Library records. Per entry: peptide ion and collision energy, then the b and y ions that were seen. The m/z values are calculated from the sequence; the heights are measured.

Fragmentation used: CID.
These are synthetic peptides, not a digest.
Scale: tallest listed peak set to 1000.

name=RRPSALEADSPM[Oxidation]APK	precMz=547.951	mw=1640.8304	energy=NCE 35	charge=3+
m/z Int. Ion
157.108 6 b2++
244.166 229 y2
249.151 5 b4++
280.149 8 y5++
284.669 6 b5++
313.210 31 b2
315.203 75 y3
323.665 9 y6++
341.211 46 b6++
381.179 6 y7++
405.733 221 b7++
410.262 6 b3
441.251 76 b8++
462.238 56 y4
481.218 25 y9++
497.294 32 b4
498.765 1000 b9++
542.281 169 b10++
559.291 67 y5
568.331 19 b5
573.279 17 y11++
590.807 21 b11++
646.323 378 y6
664.325 359 b12++
665.321 66 y13++
681.415 28 b6
699.843 645 b13++
743.372 17 y14++
748.370 54 b14++
761.350 59 y7
810.458 14 b7
832.387 102 y8
881.495 6 b8
961.430 21 y9
996.522 57 b9
1074.514 5 y10
1145.551 3 y11
1180.607 2 b11
1329.635 2 y13

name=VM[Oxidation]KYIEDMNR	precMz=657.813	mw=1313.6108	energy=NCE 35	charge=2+
m/z Int. Ion
247.111 170 b2
289.162 54 y2
375.206 147 b3
389.182 16 y6++
420.202 405 y3
448.215 12 b7++
513.735 10 b8++
534.761 958 y8++
535.229 958 y4
538.269 208 b4
608.278 424 y9++
651.353 99 b5
664.272 236 y5
777.356 707 y6
780.396 102 b6
895.423 201 b7
940.419 1000 y7
1026.464 36 b8
1068.514 577 y8
1140.506 42 b9

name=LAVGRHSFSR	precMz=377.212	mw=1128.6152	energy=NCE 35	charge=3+
m/z Int. Ion
131.579 1 y2++
175.119 12 y1
185.128 130 b2
205.113 5 y3++
248.629 6 y4++
249.163 11 b5++
262.151 15 y2
284.197 17 b3
317.159 10 y5++
317.693 48 b6++
361.209 23 b7++
395.209 9 y6++
409.219 23 y3
423.720 272 y7++
434.743 17 b8++
473.254 1000 y8++
478.259 8 b9++
496.251 37 y4
497.319 14 b5
508.773 607 y9++
633.310 2 y5
634.378 8 b6
721.410 1 b7
789.411 1 y6

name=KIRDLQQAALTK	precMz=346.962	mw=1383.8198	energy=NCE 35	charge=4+
m/z Int. Ion
124.584 1 y2++
147.113 44 y1
171.776 2 b4+++
181.126 40 y3++
209.471 1 b5+++
216.644 77 y4++
242.186 4 b2
248.160 84 y2
252.157 30 b6+++
252.163 30 y5++
257.161 5 b4++
294.843 164 b7+++
313.703 17 b5++
316.192 7 y6++
318.522 1000 b8+++
342.201 2 b9+++
361.245 796 y3
377.732 80 b6++
379.896 46 b10+++
380.222 46 y7++
398.287 10 b3
413.579 19 b11+++
419.582 10 y11+++
432.282 661 y4
441.761 862 b7++
477.280 786 b8++
494.277 12 y9++
503.319 60 y5
512.799 215 b9++
513.314 215 b4
569.341 6 b10++
626.398 1 b5
631.377 5 y6
754.457 1 b6
882.516 1 b7
953.553 1 b8